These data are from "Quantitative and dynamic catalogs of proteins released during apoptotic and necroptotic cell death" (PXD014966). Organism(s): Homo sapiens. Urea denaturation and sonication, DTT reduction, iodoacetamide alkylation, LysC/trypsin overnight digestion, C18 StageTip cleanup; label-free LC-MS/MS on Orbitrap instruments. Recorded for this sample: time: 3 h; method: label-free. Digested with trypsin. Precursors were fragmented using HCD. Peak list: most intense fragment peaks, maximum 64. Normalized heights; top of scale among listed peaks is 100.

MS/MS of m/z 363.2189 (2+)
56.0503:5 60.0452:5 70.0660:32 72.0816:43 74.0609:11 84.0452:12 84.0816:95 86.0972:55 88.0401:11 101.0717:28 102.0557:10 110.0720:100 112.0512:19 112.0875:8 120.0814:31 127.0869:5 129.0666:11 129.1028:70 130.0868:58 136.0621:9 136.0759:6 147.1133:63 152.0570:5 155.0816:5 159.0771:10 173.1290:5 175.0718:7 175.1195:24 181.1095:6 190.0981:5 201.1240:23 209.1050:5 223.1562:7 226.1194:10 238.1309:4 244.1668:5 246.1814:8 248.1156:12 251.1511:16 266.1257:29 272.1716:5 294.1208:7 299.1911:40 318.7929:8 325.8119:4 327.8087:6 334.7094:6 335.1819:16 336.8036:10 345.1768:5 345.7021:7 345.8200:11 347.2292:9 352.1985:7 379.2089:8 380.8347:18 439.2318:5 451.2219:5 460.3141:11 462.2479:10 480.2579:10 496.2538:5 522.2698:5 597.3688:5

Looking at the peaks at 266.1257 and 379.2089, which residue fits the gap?
The distance between the peaks is 113.0832, which fits the residue mass of leucine or isoleucine (L/I), 113.0841.

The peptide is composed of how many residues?
Its length is 7 residues.

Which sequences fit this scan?
GAHLTVK [99%]

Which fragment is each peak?
147.1133 is y1 +K; 246.1814 is y2 +V; 347.2292 is y3 +T; 460.3141 is y4 +L; 597.3688 is y5 +H; 299.1911 is y5^2; 334.7094 is y6^2 +A; 129.0666 is b2 +GA; 266.1257 is b3 +H; 379.2089 is b4 +L; 480.2579 is b5 +T; 129.1028 is y1-18; 130.0868 is y1-17; 248.1156 is b3-18; 462.2479 is b5-18; 101.0717 is a2; 238.1309 is a3; 173.1290 is int. TV-28; 181.1095 is int. AH-28; 201.1240 is int. TV; 209.1050 is int. AH; 223.1562 is int. HL-28; 251.1511 is int. HL; 352.1985 is int. HLT; 72.0816 is immonium V; 74.0609 is immonium T; 84.0816 is immonium K-17; 86.0972 is immonium L/I; 110.0720 is immonium H

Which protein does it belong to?
Heterogeneous nuclear ribonucleoprotein A1 (HNRNPA1, P09651), residues 99 to 105 (other genes whose proteins hold it: 2).

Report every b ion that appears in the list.
b2, b3, b4 and b5.

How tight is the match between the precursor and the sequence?
The calculated m/z is 363.2189, so the error is +0.1 ppm.

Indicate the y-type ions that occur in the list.
y1, y2, y3, y4, y5 and y6.